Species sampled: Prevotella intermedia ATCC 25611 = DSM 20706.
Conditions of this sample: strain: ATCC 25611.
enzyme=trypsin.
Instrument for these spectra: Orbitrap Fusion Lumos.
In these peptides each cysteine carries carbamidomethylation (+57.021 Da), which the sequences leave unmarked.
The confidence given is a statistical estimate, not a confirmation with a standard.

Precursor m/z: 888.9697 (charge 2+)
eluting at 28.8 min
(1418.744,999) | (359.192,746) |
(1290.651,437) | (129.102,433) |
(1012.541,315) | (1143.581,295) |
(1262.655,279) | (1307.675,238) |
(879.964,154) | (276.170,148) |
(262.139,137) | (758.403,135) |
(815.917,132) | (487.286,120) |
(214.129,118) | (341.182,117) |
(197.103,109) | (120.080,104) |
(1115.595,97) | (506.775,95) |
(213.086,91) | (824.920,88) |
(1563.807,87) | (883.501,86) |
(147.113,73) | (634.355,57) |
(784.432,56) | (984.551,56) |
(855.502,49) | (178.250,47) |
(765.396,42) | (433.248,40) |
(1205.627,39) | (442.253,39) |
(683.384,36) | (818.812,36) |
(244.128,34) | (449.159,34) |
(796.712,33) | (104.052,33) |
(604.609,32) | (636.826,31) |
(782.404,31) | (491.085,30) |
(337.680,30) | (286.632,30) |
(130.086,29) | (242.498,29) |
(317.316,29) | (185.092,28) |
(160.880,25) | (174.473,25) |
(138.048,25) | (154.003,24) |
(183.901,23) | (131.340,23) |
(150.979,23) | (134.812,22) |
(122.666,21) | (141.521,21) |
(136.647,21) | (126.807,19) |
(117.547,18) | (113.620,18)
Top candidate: GRPAVTTTVEMFKPDK
Assignment confidence: secure
Modifications: none
Chemical formula: C78H129N21O24S
Calculated monoisotopic mass: 1775.9240 Da
Explained intensity: 84%
Backbone bonds with an ion: 10 of 15
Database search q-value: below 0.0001
Order taken from the database: G1-R2, P3-T7
Assigned peaks: 147.11 y1, 262.14 y2, 359.19 y3, 487.29 y4, 634.36 y5, 765.40 y6, 1563.81 y14, 782.40 y14²⁺, 214.13 b2, 683.38 b7, 784.43 b8, 883.50 b9, 442.25 b9²⁺, 1012.54 b10, 506.78 b10²⁺, 1143.58 b11, 1290.65 b12, 1418.74 b13, 758.40 b14²⁺, 815.92 b15²⁺, 129.10 y1-H2O, 130.09 y1-NH3, 244.13 y2-H2O, 341.18 y3-H2O, 197.10 b2-NH3, 433.25 b9-H2O²⁺, 636.83 b12-H2O²⁺, 855.50 a9, 984.55 a10, 1262.66 a12, 879.96 precursor-H2O²⁺, 185.09 int PD-CO, 213.09 int PD, 276.17 int FK, 104.05 imm(M), 120.08 imm(F)